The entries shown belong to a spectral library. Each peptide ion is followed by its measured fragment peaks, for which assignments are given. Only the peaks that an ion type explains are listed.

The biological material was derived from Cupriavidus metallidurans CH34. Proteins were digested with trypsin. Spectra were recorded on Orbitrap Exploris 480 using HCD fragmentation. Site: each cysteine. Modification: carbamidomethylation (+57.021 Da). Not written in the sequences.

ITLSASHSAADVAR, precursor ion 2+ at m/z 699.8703
175.119 (rel. 92) y1
187.144 (rel. 50) a2
197.128 (rel. 42) b2-H2O
215.139 (rel. 63) b2
225.099 (rel. 15) int SH
310.212 (rel. 24) b3-H2O
345.224 (rel. 65) y3
413.711 (rel. 29) y8++
448.225 (rel. 16) y9-H2O++
536.261 (rel. 47) y11++
592.804 (rel. 43) y12++
602.329 (rel. 47) y6
643.328 (rel. 33) y13++
689.358 (rel. 100) y7
826.416 (rel. 72) y8
913.450 (rel. 98) y9
984.483 (rel. 47) y10
1071.512 (rel. 91) y11
1184.610 (rel. 41) y12
How sure: very high